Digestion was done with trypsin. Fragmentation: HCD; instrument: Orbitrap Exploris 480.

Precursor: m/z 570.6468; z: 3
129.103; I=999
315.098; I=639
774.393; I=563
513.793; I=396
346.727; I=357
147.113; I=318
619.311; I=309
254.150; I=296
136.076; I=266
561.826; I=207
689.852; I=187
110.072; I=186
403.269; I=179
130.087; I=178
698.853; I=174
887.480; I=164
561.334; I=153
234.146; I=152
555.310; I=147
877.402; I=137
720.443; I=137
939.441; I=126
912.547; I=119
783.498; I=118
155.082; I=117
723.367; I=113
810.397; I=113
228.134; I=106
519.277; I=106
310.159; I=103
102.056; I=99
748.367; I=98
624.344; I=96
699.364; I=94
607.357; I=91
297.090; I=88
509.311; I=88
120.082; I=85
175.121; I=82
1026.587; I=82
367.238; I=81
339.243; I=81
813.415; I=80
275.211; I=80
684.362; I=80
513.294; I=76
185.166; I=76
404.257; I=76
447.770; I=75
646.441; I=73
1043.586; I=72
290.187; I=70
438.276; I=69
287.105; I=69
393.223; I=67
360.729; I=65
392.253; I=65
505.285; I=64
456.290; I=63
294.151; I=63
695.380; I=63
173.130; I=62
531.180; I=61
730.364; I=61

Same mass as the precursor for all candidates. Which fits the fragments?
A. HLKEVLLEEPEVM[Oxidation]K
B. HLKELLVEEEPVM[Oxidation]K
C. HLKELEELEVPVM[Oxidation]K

A fits best. Tally of matched b and y ions: 10 for A, 7 for B and 3 for C.

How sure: high
Peak labels: 129.103 -> y1-H2O, 147.113 -> y1, 619.311 -> y5, 110.072 -> imm H, 130.087 -> y1-NH3, 877.402 -> y7, 720.443 -> b6, 310.159 -> y5(2+), 102.056 -> imm E, 748.367 -> y6, 607.357 -> b5, 684.362 -> y6-CH4SO, 393.223 -> y3, 360.729 -> b6(2+), 294.151 -> y2